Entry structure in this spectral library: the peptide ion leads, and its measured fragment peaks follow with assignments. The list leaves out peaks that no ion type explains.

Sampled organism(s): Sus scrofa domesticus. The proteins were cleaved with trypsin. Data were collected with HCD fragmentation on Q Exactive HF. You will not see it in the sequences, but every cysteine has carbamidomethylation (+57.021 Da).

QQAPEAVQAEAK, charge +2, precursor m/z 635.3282
101.071[0.16] [a1], 102.055[0.26] [immonium E], 129.103[0.77] [y1-H2O], 147.113[0.27] [y1]
218.150[0.28] [y2], 239.114[0.40] [b2-H2O], 240.098[0.82] [b2-NH3], 257.126[0.30] [b2]
298.140[0.28] [internal APE], 310.148[0.28] [b3-H2O], 311.134[0.22] [b3-NH3], 328.160[0.28] [b3]
418.230[0.17] [y4], 471.748[0.42] [y9²⁺], 546.286[0.15] [y5], 596.303[0.21] [internal PEAVQA]
626.314[0.18] [prec-H2O²⁺], 645.349[0.28] [y6], 716.387[0.42] [y7], 845.430[0.26] [y8]
942.491[0.78] [y9], 1013.511[1.00] [y10]
Chance of being right: 90%

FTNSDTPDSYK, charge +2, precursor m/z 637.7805
120.081[1.00] [immonium F], 129.102[0.56] [y1-H2O], 136.075[0.39] [immonium Y], 147.113[0.54] [y1]
221.129[0.35] [a2], 249.125[0.17] [b2], 397.207[0.20] [y3], 609.280[0.65] [y5]
825.354[0.22] [y7], 1026.438[0.33] [y9]
Chance of being right: 99%